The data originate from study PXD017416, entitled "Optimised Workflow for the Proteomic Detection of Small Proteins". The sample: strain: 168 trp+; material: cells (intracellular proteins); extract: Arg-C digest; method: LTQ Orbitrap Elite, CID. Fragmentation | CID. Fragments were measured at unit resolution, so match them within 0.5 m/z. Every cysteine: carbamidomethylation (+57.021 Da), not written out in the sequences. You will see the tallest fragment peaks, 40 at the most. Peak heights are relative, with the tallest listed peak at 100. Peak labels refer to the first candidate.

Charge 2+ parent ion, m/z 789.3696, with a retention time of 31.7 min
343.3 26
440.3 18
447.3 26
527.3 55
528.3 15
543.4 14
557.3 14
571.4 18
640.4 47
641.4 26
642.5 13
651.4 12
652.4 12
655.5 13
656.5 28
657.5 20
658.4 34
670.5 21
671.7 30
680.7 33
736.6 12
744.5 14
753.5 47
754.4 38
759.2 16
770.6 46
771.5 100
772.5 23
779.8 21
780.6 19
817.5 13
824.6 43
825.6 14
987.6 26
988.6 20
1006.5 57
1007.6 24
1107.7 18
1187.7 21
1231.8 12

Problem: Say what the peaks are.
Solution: y3 +HQR at 440.3; y4 +S at 527.3; y5 +L at 640.4; y6 +L at 753.5; y7 +A at 824.6; y8 +Y at 987.6; y10 +DE at 1231.8; y11^2 +Q at 680.7; y4+i at 528.3; y5+i at 641.4; y7+i at 825.6; y8+i at 988.6

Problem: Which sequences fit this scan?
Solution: SMQDEYALLSHQR 0.99

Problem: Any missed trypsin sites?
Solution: No missed sites.

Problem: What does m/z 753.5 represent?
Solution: The peak at m/z 753.5 is y6: the last 6 residues (LLSHQR), charge 1+.

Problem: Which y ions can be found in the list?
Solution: y3, y4, y5, y6, y7, y8, y10 and y11.

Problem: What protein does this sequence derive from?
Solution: Putative acetyl-CoA C-acetyltransferase YhfS (yhfS, O07618), residues 149 to 161.